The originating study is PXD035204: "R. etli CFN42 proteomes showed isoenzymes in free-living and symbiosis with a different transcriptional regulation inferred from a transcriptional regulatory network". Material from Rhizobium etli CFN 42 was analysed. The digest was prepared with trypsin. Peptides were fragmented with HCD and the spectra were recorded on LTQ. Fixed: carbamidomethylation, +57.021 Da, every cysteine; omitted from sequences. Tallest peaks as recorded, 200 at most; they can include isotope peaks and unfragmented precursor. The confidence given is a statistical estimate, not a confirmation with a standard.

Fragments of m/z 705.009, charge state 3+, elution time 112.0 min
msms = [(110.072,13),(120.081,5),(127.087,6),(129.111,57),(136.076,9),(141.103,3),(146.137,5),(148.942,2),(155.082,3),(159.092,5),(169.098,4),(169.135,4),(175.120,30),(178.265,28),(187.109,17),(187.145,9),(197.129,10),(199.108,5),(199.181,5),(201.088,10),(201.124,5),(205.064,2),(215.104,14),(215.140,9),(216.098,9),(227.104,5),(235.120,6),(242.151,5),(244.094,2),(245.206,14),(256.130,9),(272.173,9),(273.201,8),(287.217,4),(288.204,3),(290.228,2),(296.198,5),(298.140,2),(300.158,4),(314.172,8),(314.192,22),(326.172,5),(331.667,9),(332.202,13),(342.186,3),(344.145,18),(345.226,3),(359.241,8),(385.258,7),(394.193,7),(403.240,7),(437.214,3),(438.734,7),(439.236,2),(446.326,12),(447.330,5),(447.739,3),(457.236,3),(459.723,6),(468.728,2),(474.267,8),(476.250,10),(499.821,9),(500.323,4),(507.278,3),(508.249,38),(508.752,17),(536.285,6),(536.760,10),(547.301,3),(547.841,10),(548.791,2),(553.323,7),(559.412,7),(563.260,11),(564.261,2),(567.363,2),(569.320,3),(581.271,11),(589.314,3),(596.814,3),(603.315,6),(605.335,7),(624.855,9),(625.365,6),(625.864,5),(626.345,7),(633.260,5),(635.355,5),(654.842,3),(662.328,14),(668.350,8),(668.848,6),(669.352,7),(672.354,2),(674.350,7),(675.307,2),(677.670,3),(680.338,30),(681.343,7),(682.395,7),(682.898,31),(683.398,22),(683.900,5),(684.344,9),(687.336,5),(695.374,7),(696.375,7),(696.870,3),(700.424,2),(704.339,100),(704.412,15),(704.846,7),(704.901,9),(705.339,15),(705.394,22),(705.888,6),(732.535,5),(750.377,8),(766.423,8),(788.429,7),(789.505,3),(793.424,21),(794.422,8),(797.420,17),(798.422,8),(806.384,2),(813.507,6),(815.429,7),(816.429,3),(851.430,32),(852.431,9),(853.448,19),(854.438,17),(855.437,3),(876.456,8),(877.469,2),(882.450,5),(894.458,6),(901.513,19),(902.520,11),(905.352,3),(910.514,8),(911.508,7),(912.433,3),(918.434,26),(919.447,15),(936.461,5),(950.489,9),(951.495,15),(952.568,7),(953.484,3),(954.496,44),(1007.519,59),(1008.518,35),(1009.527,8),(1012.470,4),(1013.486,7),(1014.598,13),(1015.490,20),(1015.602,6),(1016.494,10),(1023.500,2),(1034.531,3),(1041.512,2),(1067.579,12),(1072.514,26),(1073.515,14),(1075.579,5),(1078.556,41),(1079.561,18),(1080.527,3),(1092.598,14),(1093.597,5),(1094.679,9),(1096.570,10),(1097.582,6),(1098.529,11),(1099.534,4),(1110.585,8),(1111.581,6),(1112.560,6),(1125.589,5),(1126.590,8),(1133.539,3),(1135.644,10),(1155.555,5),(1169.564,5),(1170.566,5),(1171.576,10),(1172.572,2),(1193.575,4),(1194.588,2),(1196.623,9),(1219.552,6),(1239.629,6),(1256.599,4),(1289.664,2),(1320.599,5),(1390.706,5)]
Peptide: HGGEVTVLTM[Oxidation]GPPM[Oxidation]AEDALR 99%
Modified residues: oxidation on M10 and oxidation on M14
Backbone bonds with an ion: 13 of 19
Species: Rhizobium etli
Fragment annotation: 110.072 [H immonium]; 175.120 [y1]; 244.094 [int. GGE]; 288.204 [y2]; 300.158 [int. DAL]; 331.667 [b7-H2O²⁺]; 359.241 [y3]; 438.734 [b9-H2O²⁺]; 439.236 [b9-H2O²⁺+i]; 447.739 [b9²⁺]; 459.723 [y8²⁺]; 474.267 [y4]; 476.250 [y9-CH4SO²⁺]; 508.249 [y9²⁺]; 508.752 [y9²⁺+i]; 536.760 [y10²⁺]; 563.260 [b6-H2O]; 564.261 [b6-H2O+i]; 581.271 [b6]; 603.315 [y5]; 662.328 [b7-H2O]; 674.350 [y6]; 680.338 [b7]; 681.343 [b7+i]; 793.424 [b8]; 794.422 [b8+i]; 854.438 [y8-CH4SO]; 855.437 [y8-CH4SO+i]; 876.456 [b9-H2O]; 918.434 [y8]; 951.495 [y9-CH4SO]; 1008.518 [y10-CH4SO]; 1009.527 [y10-CH4SO+i]; 1015.490 [y9]; 1016.494 [y9+i]; 1023.500 [b10-H2O]; 1034.531 [b11-CH4SO]; 1041.512 [b10]; 1072.514 [y10]; 1073.515 [y10+i]; 1080.527 [b11-H2O]; 1098.529 [b11]; 1099.534 [b11+i]; 1155.555 [y11-CH4SO]; 1219.552 [y11]; 1256.599 [y12-CH4SO]; 1320.599 [y12]